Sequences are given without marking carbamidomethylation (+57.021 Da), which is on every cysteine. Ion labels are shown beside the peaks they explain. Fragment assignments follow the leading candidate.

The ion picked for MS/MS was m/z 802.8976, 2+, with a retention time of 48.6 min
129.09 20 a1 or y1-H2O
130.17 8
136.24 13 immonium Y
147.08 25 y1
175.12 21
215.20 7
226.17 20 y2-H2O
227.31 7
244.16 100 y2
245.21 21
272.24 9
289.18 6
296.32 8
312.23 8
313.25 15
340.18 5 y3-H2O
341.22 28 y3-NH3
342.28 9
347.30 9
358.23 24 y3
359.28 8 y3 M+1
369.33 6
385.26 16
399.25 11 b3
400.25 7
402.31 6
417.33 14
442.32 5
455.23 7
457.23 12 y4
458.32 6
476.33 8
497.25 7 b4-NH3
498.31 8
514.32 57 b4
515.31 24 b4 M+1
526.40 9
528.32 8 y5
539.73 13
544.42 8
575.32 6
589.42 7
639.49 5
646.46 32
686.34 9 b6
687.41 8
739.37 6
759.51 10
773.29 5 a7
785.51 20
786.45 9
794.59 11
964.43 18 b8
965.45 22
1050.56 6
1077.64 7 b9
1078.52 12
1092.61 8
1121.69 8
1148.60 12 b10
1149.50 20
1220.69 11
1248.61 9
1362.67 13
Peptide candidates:
- RLEN(deam)GDDYLAVNPK - 0.90
Molecular formula: C69H109N19O25
Calculated monoisotopic mass: 1603.7842 Da
Neutral mass: 1603.781 Da
Order not shown by the fragments: R1-E3, G5-D6, D7-Y8

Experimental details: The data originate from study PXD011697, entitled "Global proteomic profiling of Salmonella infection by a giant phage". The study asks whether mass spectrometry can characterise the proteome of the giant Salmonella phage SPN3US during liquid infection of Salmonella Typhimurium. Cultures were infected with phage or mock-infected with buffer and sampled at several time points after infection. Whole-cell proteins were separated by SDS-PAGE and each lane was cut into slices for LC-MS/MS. Conditions of this sample: organism: Salmonella enterica serovar Typhimurium; material: cells; medium: M9CA medium with glucose. The digesting enzyme was trypsin. The instrument was Orbitrap Fusion Lumos. Fragments were measured at unit resolution, so match them within 0.5 m/z.